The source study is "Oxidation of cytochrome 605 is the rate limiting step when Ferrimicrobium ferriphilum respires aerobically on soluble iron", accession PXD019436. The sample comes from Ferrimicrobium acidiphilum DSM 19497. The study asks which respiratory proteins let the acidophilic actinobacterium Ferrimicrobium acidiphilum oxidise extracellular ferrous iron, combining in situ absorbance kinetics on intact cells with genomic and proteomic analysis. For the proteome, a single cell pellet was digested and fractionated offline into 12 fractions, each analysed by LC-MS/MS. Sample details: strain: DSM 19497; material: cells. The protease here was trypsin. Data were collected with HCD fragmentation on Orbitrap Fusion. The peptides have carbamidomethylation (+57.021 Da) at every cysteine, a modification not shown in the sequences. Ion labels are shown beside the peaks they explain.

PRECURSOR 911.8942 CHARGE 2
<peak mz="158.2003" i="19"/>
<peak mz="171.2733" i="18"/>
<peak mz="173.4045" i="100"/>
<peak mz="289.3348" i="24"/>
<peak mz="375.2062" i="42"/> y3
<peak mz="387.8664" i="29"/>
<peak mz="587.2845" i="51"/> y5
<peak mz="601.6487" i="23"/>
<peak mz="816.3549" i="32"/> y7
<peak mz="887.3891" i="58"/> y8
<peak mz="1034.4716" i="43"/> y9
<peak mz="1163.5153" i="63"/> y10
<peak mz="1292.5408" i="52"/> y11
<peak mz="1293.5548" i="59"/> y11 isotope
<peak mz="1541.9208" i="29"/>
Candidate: ISDSQEEFANDPDPMK
Probability: 0.90
Runners-up: nothing close
Modifications: none
Calculated monoisotopic mass: 1821.7727 Da
Precursor mass error: +0.6 ppm
Share of listed intensity explained: 62%
Source protein: Type I restriction enzyme EcoKI subunit R (FEAC_19760, A0A0D8FT05)
Position in protein: 456-471
Observed mass: 1821.774 Da